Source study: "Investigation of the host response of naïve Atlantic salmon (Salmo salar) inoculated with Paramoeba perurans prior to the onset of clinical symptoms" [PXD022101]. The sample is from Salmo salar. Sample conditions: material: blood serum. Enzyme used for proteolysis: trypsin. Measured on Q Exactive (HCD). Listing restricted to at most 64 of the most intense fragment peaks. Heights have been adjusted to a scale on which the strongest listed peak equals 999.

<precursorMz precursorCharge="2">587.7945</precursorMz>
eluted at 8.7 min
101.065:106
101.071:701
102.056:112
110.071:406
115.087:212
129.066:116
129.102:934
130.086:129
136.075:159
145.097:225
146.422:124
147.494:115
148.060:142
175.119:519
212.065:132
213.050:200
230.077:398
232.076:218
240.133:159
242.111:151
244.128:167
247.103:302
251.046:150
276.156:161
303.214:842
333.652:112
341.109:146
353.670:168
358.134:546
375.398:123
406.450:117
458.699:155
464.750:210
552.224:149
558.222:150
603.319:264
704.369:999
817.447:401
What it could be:
1. DNQITANDKR	near certain, 99%
PTMs: none | Formula: C46H79N17O19 | Monoisotopic mass: 1173.5738 Da | Error: +0.5 ppm | Intensity explained: 53% | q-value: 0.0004 | Protein: ferroxidase (f5, A0A1S3NXF1) | Position in protein: 1746-1755 | Taxon: Salmo salar | Observed mass: 1173.574 Da
Marked peaks: immonium Q at 101.071, y1 at 175.119, b2-H2O at 212.065, b2-NH3 at 213.050, b2 at 230.077, internal DK at 244.128, y2 at 303.214, b3-NH3 at 341.109, b3 at 358.134, y8-NH3 2+ at 464.750, y5 at 603.319, y6 at 704.369, y7 at 817.447